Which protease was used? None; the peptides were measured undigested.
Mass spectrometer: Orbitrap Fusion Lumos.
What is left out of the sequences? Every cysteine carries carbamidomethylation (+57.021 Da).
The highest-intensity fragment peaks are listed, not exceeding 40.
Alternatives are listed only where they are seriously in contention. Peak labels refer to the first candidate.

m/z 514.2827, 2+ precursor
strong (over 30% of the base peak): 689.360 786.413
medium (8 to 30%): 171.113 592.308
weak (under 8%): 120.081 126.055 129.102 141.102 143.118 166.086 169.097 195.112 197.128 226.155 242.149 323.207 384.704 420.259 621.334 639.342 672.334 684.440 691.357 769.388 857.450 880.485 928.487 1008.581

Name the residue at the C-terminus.
Phenylalanine, written F.

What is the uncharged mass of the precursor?
Neutral mass: 1026.551 Da; formula: (m/z − 1.00728) × 2.

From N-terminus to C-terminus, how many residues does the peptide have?
Residue count: 10.

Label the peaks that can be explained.
166.09 [y1] | 592.31 [y5] | 689.36 [y6] | 786.41 [y7] | 857.45 [y8] | 928.49 [y9] | 171.11 [b2] | 242.15 [b3] | 672.33 [y6-NH3] | 769.39 [y7-NH3] | 384.70 [y7-H2O++] | 143.12 [a2] | 141.10 [int. AP-CO] | 169.10 [int. AP] | 195.11 [int. PP] | 226.16 [int. PK] | 323.21 [int. PPK] | 420.26 [int. PPPK] | 621.33 [int. PPPKNS] | 120.08 [immonium F]

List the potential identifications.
{"VAAPPPKNSF": "99%"}

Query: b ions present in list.
b2 and b3.